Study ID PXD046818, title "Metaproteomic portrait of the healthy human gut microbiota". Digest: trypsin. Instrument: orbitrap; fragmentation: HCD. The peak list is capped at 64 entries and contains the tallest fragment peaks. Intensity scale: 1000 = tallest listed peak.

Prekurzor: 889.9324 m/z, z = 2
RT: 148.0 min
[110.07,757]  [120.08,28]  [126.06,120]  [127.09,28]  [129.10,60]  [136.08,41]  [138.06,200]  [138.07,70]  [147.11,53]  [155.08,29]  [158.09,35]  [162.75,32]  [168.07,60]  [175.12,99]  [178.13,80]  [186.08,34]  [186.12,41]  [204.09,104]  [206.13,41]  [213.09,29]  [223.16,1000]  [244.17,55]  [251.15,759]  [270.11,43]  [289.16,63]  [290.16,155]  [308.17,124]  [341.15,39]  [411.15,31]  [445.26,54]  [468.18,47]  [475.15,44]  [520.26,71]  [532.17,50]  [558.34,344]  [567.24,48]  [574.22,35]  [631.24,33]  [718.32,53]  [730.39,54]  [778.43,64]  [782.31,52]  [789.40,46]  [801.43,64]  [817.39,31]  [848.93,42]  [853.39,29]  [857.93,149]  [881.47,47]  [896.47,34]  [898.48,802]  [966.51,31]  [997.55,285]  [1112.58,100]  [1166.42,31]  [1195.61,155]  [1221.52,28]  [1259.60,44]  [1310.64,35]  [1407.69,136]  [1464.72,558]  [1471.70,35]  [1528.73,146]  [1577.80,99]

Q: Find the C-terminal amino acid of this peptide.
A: That is arginine (R).

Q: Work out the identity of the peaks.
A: 175.12 = y1+; 289.16 = y3+; 445.26 = y5+; 558.34 = y6+; 730.39 = y8+; 801.43 = y9+; 898.48 = y10+; 997.55 = y11+; 1112.58 = y12+; 1259.60 = y13+; 1471.70 = y15+; 1528.73 = y16+; 251.15 = b2+; 308.17 = b3+; 520.26 = b5+; 782.31 = b7+; 1221.52 = b12+; 158.09 = y1-NH3+; 1195.61 = y13-CH4SO+; 1310.64 = y14-CH4SO+; 1407.69 = y15-CH4SO+; 1464.72 = y16-CH4SO+; 1577.80 = y17-CH4SO+; 290.16 = b3-H2O+; 718.32 = b7-CH4SO+; 817.39 = b8-CH4SO+; 223.16 = a2+; 857.93 = prec-CH4SO++; 127.09 = internal-GP-CO; 155.08 = internal-GP; 213.09 = internal-PD; 270.11 = internal-GPD; 341.15 = internal-PAGD; 475.15 = internal-PDM(+15.99)D; 574.22 = internal-PDM(+15.99)DV; 110.07 = imm H

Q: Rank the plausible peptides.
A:
- HLGPDM(+15.99)DVPAGDIGVGGR, probability 99%

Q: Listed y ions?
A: y1, y3, y5, y6, y8, y9, y10, y11, y12, y13, y15 and y16.

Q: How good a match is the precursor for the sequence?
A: m/z (calc) = 889.9281; error = +4.8 ppm.

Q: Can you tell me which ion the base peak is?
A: The signal at m/z 223.16 corresponds to a2+, namely the first 2 residues (HL), charge 1+, minus CO.